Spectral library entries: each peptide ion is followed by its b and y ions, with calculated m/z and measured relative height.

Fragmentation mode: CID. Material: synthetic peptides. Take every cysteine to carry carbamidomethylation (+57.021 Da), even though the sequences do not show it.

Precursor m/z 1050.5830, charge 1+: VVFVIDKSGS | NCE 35
[346.21 12] b3 | [378.20 9] y4 | [445.28 23] b4 | [493.23 11] y5 | [558.36 24] b5
[606.31 11] y6 | [673.39 25] b6 | [705.38 6] y7 | [801.49 21] b7 | [852.45 36] y8
[888.52 100] b8 | [945.54 27] b9 | [951.51 1] y9

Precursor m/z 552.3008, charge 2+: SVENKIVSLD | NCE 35
[187.11 9] b2 | [247.13 11] y2 | [279.65 2] b5++ | [316.15 5] b3 | [334.16 29] y3
[385.72 2] b7++ | [429.24 9] b8++ | [430.19 9] b4 | [433.23 15] y4 | [459.25 18] y8++
[485.78 56] b9++ | [508.78 5] y9++ | [546.31 3] y5 | [558.29 12] b5 | [671.37 21] b6
[674.41 5] y6 | [770.44 100] b7 | [788.45 14] y7 | [857.47 30] b8 | [917.49 54] y8
[970.56 4] b9

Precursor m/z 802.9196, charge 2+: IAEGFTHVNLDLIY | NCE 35
[295.17 7] y2 | [371.19 2] b4 | [428.22 2] b8++ | [523.28 8] y4 | [541.79 2] b10++
[599.30 17] b11++ | [617.83 2] y10++ | [619.31 3] b6 | [636.36 2] y5 | [646.34 22] y11++
[655.84 74] b12++ | [710.86 2] y12++ | [712.38 100] b13++ | [746.38 2] y13++ | [750.40 1] y6
[756.37 2] b7 | [855.44 2] b8 | [969.48 3] b9 | [1082.56 13] b10 | [1087.58 2] y9
[1197.59 10] b11 | [1291.67 2] y11 | [1310.67 26] b12 | [1423.76 2] b13